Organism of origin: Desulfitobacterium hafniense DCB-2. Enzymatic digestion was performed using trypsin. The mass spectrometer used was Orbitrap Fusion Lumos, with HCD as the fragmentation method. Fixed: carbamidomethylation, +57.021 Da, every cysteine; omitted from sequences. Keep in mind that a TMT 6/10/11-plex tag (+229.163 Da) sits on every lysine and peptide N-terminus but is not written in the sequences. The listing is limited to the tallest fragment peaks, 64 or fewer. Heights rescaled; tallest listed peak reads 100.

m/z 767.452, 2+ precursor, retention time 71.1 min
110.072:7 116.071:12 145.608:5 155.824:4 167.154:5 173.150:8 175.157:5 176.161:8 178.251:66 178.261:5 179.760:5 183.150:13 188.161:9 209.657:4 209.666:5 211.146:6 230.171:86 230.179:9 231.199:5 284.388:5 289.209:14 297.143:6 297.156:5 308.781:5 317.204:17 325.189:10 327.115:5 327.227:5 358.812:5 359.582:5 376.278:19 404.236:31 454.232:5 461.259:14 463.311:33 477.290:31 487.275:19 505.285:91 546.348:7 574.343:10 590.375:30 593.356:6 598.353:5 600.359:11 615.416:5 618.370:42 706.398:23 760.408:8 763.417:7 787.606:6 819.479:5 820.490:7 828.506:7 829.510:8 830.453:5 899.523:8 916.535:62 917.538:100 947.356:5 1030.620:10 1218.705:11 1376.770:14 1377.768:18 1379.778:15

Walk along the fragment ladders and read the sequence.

The precursor is at m/z 767.452, its charge is 2+, and its neutral mass is 1532.889 Da.

The y series goes from the C-terminus, and its starting value is water plus a proton (19.018):
y1 376.278: +357.260 = K(+229.16)
y2 463.311: +87.033 = S
y4 706.398: +243.087 = a gap (could be D + Q, or E + N, or G + W, in either order)
y5 819.479: +113.081 = L/I
y6 916.535: +97.056 = P
Last y ion to MH+: 617.36 = a gap, not read here

The b ladder begins at 1.007 (a proton) and is read from the N-terminus:
b1 317.204: +316.197 = S with the terminal +229.16
b2 404.236: +87.032 = S
b3 505.285: +101.049 = T
b4 618.370: +113.085 = L/I
b6 828.506: +210.136 = a gap (could be L/I + P, in either order)

Combined: SSTLPL(243.087 Da)SK. These steps give only the mass of each gap. L = Leu or Ile.

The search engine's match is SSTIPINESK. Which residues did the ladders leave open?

NE accounts for the 243.087 gap (calc. 243.086).
Its calculated mass is 1532.882 Da, and the precursor gives 1532.889.

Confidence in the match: 99%
What each peak is:
b3: 505.285
intact tag: 230.171
y6: 916.535
b4: 618.370
y2: 463.311
a3: 477.290
b2: 404.236
a4: 590.375
y4: 706.398
y1: 376.278
b3-18: 487.275
b1: 317.204
a1: 289.209
internal IP-28: 183.150
b4-18: 600.359
internal PIN: 325.189
y3-18: 574.343
b6: 828.506
internal IP: 211.146
y5: 819.479
internal PINE: 454.232